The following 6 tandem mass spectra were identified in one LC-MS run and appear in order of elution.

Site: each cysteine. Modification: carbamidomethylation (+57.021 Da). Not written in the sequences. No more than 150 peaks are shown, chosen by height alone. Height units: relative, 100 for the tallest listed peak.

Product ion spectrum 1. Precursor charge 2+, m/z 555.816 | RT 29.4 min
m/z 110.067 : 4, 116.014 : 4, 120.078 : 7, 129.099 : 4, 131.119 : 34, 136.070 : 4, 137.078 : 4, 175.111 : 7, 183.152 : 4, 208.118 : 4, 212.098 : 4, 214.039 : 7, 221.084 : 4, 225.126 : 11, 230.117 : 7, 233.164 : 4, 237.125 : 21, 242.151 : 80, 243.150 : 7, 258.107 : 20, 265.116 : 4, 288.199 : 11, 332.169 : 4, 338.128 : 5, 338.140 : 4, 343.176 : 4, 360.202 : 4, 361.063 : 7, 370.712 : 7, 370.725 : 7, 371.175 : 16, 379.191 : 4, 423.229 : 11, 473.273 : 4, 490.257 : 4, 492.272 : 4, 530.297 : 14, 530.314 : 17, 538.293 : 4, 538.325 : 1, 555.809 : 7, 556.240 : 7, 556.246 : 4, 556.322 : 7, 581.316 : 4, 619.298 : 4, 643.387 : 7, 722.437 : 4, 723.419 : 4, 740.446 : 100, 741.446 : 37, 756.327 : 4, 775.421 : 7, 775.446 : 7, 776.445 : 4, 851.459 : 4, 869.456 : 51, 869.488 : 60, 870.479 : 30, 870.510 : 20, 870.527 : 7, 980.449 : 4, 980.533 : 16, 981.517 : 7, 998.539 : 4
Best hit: IQEPIGLGQR 0.99
Order not fixed by the main ion series: I1-Q2, G8-R10
What each peak is: {"360.20": "y3", "473.27": "y4", "530.30": "y5", "643.39": "y6", "740.45": "y7", "370.73": "y7^2", "869.49": "y8", "242.15": "b2", "581.32": "b5", "343.18": "y3-NH3", "723.42": "y7-NH3", "851.46": "y8-H2O", "980.53": "y9-NH3", "490.26": "y9-H2O^2", "225.13": "b2-NH3", "230.12": "internal-QE-CO", "258.11": "internal-QE", "243.15": "b2 iso1", "741.45": "y7 iso1", "870.48": "y8 iso1"}

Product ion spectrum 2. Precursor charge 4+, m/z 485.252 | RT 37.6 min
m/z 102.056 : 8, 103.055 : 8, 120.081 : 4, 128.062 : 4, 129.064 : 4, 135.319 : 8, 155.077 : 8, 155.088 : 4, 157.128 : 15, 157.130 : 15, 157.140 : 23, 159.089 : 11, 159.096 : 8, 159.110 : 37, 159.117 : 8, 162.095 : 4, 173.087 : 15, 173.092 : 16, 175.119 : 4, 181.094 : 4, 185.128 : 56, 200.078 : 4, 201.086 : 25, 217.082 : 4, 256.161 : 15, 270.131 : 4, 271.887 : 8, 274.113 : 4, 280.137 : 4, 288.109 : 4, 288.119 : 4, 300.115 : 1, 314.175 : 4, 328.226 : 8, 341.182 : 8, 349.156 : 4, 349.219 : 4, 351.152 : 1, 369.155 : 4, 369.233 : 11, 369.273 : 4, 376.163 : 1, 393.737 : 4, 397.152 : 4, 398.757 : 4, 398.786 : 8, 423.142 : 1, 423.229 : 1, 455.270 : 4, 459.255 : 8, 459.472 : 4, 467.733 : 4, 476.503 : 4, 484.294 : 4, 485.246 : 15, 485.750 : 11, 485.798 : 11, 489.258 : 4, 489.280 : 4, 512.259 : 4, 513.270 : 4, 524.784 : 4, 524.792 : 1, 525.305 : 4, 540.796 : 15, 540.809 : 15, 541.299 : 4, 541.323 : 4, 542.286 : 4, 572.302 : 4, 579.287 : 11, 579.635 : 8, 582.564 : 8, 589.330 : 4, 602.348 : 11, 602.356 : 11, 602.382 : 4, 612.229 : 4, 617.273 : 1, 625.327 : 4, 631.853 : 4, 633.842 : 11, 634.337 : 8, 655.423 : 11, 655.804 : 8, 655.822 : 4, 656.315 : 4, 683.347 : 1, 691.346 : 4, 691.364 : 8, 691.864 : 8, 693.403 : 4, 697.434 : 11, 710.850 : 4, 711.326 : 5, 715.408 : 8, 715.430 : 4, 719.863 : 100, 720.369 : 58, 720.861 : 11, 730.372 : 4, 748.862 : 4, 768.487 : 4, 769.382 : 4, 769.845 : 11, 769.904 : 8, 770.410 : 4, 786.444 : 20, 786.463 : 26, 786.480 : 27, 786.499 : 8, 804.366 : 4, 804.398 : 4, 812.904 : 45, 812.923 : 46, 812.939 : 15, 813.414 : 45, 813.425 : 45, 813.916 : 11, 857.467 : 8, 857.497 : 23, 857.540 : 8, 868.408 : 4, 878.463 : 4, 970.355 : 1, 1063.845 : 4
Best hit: IAESVGDWYFDRRPVK 0.99
Order not fixed by the main ion series: I1-A2, F10-D11, R12-K16
What each peak is: {"655.42": "y5", "328.23": "y5^2", "459.26": "y7^2", "540.80": "y8^2", "633.84": "y9^2", "691.35": "y10^2", "719.86": "y11^2", "769.38": "y12^2", "513.27": "y12^3", "812.92": "y13^2", "542.29": "y13^3", "185.13": "b2", "314.18": "b3", "625.33": "y9-NH3^2", "710.85": "y11-H2O^2", "804.40": "y13-NH3^2", "868.41": "y14-H2O^2", "711.33": "b12-H2O^2", "157.13": "a2", "485.25": "precursor^4", "288.12": "internal-AES", "102.06": "immonium E", "120.08": "immonium F", "159.09": "immonium W", "541.30": "y8^2 iso1", "634.34": "y9^2 iso1", "720.37": "y11^2 iso1", "720.86": "y11^2 iso2", "813.41": "y13^2 iso1", "813.43": "y13^2 iso1", "813.92": "y13^2 iso2"}

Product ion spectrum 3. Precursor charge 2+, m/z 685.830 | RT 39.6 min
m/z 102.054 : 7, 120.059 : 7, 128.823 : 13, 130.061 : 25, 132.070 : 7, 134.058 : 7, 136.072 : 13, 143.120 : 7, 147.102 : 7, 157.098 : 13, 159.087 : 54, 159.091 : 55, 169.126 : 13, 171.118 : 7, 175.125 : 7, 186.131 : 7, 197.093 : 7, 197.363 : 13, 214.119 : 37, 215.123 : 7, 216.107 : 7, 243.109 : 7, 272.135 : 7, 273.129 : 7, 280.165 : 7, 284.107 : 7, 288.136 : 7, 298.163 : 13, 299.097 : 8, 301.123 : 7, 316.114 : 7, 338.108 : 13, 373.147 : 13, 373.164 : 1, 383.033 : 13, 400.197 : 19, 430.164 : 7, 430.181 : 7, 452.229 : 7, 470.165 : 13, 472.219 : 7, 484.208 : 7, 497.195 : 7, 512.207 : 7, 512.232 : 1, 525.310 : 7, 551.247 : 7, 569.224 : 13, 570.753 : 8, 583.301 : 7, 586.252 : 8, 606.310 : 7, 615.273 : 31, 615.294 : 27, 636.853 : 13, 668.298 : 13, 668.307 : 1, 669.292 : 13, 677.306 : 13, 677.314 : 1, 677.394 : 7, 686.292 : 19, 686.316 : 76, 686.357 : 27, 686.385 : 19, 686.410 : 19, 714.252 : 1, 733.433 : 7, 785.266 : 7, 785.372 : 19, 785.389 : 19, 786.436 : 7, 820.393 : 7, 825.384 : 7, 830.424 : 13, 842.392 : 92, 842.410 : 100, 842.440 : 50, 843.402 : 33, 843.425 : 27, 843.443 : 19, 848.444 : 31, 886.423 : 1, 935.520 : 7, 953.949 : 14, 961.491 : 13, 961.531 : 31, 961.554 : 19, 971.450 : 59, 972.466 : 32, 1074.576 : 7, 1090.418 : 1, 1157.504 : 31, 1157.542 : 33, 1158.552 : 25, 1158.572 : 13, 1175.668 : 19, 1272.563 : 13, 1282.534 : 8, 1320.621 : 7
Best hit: VNWEGVAYYNR 0.99
Order not fixed by the main ion series: V1-N2, V6-A7, Y9-N10
What each peak is: {"175.13": "y1", "452.23": "y3", "615.29": "y4", "785.39": "y6", "842.41": "y7", "971.45": "y8", "1157.54": "y9", "214.12": "b2", "400.20": "b3", "586.25": "b5", "272.14": "y2-NH3", "669.29": "y5-NH3", "825.38": "y7-NH3", "570.75": "y9-NH3^2", "197.09": "b2-NH3", "512.21": "b4-NH3", "569.22": "b5-NH3", "668.31": "b6-NH3", "186.13": "a2", "677.31": "precursor-NH3^2", "373.15": "internal-WEG", "472.22": "internal-WEGV", "102.05": "immonium E", "159.09": "immonium W", "215.12": "b2 iso1", "843.40": "y7 iso1", "843.43": "y7 iso1", "972.47": "y8 iso1", "1158.55": "y9 iso1"}

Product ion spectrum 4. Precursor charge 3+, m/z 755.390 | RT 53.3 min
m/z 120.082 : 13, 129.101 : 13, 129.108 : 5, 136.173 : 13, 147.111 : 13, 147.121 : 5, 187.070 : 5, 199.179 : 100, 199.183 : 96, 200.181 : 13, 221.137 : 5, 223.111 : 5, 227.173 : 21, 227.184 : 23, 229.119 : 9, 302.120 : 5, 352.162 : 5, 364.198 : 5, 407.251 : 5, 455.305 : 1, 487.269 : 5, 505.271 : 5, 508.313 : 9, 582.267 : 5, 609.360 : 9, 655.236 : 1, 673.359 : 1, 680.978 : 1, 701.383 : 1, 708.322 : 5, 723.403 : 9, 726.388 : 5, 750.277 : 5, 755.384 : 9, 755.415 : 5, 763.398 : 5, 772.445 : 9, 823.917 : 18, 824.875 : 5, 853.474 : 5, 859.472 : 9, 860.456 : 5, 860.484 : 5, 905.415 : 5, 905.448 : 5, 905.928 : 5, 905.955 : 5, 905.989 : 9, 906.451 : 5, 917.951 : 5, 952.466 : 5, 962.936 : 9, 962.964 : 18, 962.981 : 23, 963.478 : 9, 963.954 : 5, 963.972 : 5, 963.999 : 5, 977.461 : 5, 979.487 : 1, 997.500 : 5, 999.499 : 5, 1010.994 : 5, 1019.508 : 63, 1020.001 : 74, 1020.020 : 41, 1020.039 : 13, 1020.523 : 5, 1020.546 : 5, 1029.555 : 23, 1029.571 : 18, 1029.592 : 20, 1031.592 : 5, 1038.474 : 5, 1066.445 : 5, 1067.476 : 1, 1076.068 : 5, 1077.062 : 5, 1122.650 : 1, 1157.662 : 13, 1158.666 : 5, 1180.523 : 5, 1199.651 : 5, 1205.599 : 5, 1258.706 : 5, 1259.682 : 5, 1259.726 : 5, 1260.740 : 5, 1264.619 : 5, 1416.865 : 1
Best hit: LILDYSDGETKGLSYTTFLK 0.90
Source protein: Putative aspartyl protease (VvCHDp000349_0, A0A438FXM4)
Order not fixed by the main ion series: S6-E9, G12-L13, T17-L19
What each peak is: {"147.11": "y1", "508.31": "y4", "609.36": "y5", "772.45": "y6", "859.47": "y7", "1029.56": "y9", "1157.66": "y10", "1258.71": "y11", "823.92": "y15^2", "905.45": "y16^2", "962.96": "y17^2", "1019.51": "y18^2", "1076.07": "y19^2", "227.17": "b2", "129.10": "y1-H2O", "1010.99": "y18-NH3^2", "199.18": "a2", "755.38": "precursor^3", "187.07": "internal-GE", "229.12": "internal-LD", "505.27": "internal-ILDY", "120.08": "immonium F", "200.18": "a2 iso1", "860.48": "y7 iso1", "905.96": "y16^2 iso1", "906.45": "y16^2 iso2", "963.48": "y17^2 iso1", "963.97": "y17^2 iso2", "1020.00": "y18^2 iso1", "1020.02": "y18^2 iso1", "1020.52": "y18^2 iso2", "1158.67": "y10 iso1", "1259.73": "y11 iso1", "1260.74": "y11 iso2"}

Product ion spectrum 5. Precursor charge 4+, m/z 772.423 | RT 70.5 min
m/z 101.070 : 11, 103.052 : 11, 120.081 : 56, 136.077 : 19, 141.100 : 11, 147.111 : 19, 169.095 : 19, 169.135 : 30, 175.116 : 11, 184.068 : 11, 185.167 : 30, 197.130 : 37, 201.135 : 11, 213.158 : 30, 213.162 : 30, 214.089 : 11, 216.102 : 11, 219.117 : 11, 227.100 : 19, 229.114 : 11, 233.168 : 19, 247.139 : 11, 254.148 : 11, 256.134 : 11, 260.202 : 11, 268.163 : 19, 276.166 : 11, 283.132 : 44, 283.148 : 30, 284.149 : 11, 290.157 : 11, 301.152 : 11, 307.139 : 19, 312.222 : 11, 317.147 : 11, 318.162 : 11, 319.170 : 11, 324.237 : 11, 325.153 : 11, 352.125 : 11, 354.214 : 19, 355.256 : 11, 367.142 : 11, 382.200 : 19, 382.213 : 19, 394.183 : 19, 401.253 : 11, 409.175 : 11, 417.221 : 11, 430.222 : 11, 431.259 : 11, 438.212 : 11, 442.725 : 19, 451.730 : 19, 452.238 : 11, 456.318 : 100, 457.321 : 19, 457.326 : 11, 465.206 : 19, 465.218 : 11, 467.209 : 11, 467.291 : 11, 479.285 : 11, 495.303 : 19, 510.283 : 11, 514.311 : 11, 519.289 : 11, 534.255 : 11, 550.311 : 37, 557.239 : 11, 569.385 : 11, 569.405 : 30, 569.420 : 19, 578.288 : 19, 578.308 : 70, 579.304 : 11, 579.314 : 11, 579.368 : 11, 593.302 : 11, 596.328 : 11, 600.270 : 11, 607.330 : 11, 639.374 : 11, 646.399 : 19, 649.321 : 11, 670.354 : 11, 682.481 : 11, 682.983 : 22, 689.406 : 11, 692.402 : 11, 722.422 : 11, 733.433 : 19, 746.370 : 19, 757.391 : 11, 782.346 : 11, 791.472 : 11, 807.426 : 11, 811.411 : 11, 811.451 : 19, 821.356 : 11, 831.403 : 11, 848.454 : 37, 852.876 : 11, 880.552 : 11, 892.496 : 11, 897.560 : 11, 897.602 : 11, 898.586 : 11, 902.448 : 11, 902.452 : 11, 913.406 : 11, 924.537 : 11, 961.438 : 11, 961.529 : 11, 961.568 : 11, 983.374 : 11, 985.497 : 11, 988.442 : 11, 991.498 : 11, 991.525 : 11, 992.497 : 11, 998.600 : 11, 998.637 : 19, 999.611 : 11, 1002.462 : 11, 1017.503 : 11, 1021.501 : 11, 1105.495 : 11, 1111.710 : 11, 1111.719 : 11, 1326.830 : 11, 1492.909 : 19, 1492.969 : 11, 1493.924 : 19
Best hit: IFM[Oxidation]GLPASSAAAGSGFIPANVLTSQILPVIK 0.90
Order not fixed by the main ion series: I1-G4, P6-A7, S8-A10, A11-I17, P18-V21, S24-Q25, P28-V29
What each peak is: {"147.11": "y1", "260.20": "y2", "456.32": "y4", "569.41": "y5", "682.48": "y6", "897.56": "y8", "998.64": "y9", "1111.71": "y10", "1492.91": "y14", "465.22": "b4", "578.31": "b5", "746.37": "b7", "991.50": "b10", "880.55": "y8-NH3", "689.41": "y13-H2O^2", "902.45": "b9-H2O", "233.17": "a2", "550.31": "a5", "216.10": "internal-AGS", "256.13": "internal-PAS", "268.16": "internal-GLP", "301.15": "internal-SAAA", "317.15": "internal-TSQ", "382.21": "internal-PANV", "101.07": "immonium Q", "120.08": "immonium F", "457.32": "y4 iso1", "457.33": "y4 iso1", "579.30": "b5 iso1", "579.31": "b5 iso1", "992.50": "b10 iso1", "1493.92": "y14 iso1"}

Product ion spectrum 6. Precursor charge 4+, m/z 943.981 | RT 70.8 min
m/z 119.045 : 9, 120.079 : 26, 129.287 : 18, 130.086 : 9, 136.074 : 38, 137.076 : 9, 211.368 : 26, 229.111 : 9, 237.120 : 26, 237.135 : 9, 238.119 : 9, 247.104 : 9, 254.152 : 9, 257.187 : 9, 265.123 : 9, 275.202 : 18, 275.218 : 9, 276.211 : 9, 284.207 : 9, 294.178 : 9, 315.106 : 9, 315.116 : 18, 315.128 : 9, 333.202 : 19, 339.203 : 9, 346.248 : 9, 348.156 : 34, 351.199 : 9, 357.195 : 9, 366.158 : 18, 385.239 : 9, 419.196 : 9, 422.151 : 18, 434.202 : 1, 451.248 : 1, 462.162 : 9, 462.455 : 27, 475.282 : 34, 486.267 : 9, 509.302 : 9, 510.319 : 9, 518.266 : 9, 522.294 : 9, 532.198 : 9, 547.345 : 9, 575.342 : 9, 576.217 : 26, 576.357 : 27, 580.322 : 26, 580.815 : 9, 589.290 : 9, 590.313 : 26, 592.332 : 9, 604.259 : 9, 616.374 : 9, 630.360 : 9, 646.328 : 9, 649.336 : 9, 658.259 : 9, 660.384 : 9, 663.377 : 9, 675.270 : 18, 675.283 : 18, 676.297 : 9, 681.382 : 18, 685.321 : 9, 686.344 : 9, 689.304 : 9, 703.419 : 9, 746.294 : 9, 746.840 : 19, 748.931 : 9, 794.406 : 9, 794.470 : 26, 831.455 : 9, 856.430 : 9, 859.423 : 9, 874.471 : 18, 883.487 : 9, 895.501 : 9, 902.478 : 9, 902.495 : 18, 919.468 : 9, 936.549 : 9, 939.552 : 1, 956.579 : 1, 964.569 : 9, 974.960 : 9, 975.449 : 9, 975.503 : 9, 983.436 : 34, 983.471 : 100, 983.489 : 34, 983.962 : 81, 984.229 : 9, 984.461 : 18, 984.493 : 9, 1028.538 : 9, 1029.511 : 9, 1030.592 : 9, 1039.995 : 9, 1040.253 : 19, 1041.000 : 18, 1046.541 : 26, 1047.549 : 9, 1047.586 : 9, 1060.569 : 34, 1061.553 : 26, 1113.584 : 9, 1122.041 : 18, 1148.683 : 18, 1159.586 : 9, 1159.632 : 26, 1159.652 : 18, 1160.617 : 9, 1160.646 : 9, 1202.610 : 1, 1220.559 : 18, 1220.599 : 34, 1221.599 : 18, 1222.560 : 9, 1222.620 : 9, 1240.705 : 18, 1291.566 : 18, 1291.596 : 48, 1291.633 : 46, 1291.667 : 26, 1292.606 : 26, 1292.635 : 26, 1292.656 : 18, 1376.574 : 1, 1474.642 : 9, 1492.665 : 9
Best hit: YTTPLQGLTALVATTYLPGCFNVACGTAQIDEAKK 0.90
Source protein: Beta-xylosidase/alpha-L-arabinofuranosidase 2 (Xyl2_1, A0A438HJJ1)
Order not fixed by the main ion series: Y1-T2, P4-L8, V12-A13, T14-Y16, P18-V23, G26-T27
What each peak is: {"275.20": "y2", "346.25": "y3", "475.28": "y4", "590.31": "y5", "703.42": "y6", "831.46": "y7", "902.50": "y8", "1060.57": "y10", "1220.60": "y11", "1291.63": "y12", "646.33": "y12^2", "983.47": "y18^2", "1040.00": "y19^2", "1222.56": "y22^2", "265.12": "b2", "366.16": "b3", "874.47": "b8", "975.50": "b9", "1046.54": "b10", "1159.63": "b11", "130.09": "y1-NH3", "1202.61": "y11-H2O", "974.96": "y18-NH3^2", "247.10": "b2-H2O", "348.16": "b3-H2O", "686.34": "b6-H2O", "856.43": "b8-H2O", "1028.54": "b10-H2O", "1029.51": "b10-NH3", "1240.71": "b12-H2O", "237.12": "a2", "315.12": "internal-PGC", "339.20": "internal-PLQ", "385.24": "internal-TALV", "422.15": "internal-CFN", "509.30": "internal-PLQGL", "576.22": "internal-PGCFN", "675.28": "internal-PGCFNV", "120.08": "immonium F", "136.07": "immonium Y", "137.08": "immonium Y iso1", "238.12": "a2 iso1", "676.30": "internal-PGCFNV iso1", "975.45": "y18-NH3^2 iso1", "983.96": "y18^2 iso1", "984.46": "y18^2 iso2", "1047.55": "b10 iso1", "1160.62": "b11 iso1", "1160.65": "b11 iso1", "1221.60": "y11 iso1", "1222.62": "y11 iso2", "1292.64": "y12 iso1"}

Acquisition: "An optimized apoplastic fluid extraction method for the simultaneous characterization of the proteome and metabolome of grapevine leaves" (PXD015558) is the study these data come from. Sample from Vitis vinifera. Sample conditions: material: leaf apoplastic fluid; extract: apoplastic proteins, methanol/ammonium acetate precipitated, in-gel trypsin digest. Digestion of the proteins employed trypsin. Note that the instrument was TripleTOF 6600.